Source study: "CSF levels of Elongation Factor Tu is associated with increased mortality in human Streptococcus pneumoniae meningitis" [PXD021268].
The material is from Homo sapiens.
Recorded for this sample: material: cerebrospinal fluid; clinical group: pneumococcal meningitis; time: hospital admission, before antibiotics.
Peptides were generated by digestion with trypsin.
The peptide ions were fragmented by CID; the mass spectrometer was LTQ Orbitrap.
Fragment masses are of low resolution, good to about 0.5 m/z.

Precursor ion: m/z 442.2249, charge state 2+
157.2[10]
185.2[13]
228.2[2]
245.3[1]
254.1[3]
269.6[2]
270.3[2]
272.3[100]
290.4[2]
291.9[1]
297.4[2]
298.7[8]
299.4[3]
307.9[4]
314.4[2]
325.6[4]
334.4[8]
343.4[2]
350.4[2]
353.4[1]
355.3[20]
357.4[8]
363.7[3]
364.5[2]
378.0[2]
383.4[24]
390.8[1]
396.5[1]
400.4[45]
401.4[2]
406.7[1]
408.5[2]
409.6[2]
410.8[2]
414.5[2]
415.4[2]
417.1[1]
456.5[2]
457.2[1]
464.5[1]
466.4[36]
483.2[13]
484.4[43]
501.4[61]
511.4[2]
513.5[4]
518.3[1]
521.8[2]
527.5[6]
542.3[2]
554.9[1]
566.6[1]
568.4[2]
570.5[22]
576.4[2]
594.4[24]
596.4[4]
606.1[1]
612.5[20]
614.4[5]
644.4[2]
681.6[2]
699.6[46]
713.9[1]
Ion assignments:
  400.4 y(3) +DHE
  513.5 y(4) +L
  614.4 y(5) +T
  307.9 y(5)^2
  484.4 b(4)
  596.4 y(5)-H2O
  355.3 y(6)-H2O^2
  466.4 b(4)-H2O
  401.4 y(3) iso1
Sequences that fit:
* RLTLDHE: 0.50
* another sequence or form: 0.50